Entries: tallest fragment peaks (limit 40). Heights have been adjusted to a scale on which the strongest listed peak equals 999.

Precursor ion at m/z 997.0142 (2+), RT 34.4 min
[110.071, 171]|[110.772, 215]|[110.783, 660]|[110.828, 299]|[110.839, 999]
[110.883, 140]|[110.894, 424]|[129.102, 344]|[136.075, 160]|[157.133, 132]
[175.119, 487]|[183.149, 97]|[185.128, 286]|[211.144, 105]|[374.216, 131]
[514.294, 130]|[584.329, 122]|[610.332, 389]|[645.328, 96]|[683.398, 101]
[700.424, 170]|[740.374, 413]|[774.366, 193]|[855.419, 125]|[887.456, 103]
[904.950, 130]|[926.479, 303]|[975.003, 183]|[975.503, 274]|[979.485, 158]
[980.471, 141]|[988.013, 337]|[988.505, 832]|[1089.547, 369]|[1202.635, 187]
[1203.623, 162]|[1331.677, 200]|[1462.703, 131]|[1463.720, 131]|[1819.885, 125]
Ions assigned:
| m/z | ion |
|---|---|
| 175.119 | y1 +R |
| 374.216 | y3 +QA |
| 700.424 | y6 +VAR |
| 610.332 | y10++ |
| 740.374 | y12++ +ME |
| 855.419 | y14++ +TE |
| 904.950 | y15++ +V |
| 185.128 | b2 +IA |
| 514.294 | b5 +VTE |
| 645.328 | b6 +M |
| 774.366 | b7 +E |
| 887.456 | b8 +L |
| 1463.720 | b13 |
| 584.329 | y5-NH3 |
| 683.398 | y6-NH3 |
| 926.479 | y8-NH3 |
| 1089.547 | y9-NH3 |
| 1202.635 | y10-NH3 |
| 1331.677 | y11-NH3 |
| 1462.703 | y12-NH3 |
| 157.133 | a2 |
| 988.013 | precursor-H2O++ |
| 988.505 | precursor-NH3++ |
| 136.075 | immonium Y |
Potential peptides:
* IAVTEMELYNEVARQAR, 99%
PTMs: none; Bonds covered: 10 of 16; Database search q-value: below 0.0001; From protein: Trigger factor (tig, B2UQZ3); Protein positions: 374-390; Observed mass: 1992.014 Da

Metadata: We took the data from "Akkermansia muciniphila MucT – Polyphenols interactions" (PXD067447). The sample comes from Akkermansia muciniphila ATCC BAA-835. Experimental condition: strain: MucT (ATCC BAA-835); material: cells; medium: basal medium; treatment: vehicle control; time: 21 h. The digestion used trypsin. Measured on Orbitrap Exploris 480 (HCD).